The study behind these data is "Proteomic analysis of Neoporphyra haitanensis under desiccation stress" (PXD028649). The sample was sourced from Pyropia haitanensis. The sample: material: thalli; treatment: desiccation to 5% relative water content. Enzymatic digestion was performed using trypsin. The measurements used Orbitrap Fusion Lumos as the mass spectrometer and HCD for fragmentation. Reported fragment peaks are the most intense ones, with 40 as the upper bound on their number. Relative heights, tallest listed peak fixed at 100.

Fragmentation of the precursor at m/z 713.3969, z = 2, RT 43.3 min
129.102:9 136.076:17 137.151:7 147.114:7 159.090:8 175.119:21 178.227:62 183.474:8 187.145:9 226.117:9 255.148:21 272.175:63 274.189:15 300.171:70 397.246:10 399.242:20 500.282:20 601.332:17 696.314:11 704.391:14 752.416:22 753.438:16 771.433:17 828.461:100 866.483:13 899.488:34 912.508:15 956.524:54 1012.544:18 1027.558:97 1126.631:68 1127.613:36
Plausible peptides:
#1 WLVAQGGLTPEVR, probability 99%
Modifications: none | Molecular formula: C65H104N18O18 | Monoisotopic mass: 1424.7776 Da | Share of listed intensity explained: 66% | Observed mass: 1424.779 Da
Annotated peaks: 159.090: imm(W), 175.119: y1, 272.175: a2, 274.189: y2, 300.171: b2, 399.242: b3, 500.282: y4, 601.332: y5, 704.391: parent-H2O 2+, 753.438: y7-H2O, 771.433: y7, 828.461: y8, 956.524: y9, 1027.558: y10, 1126.631: y11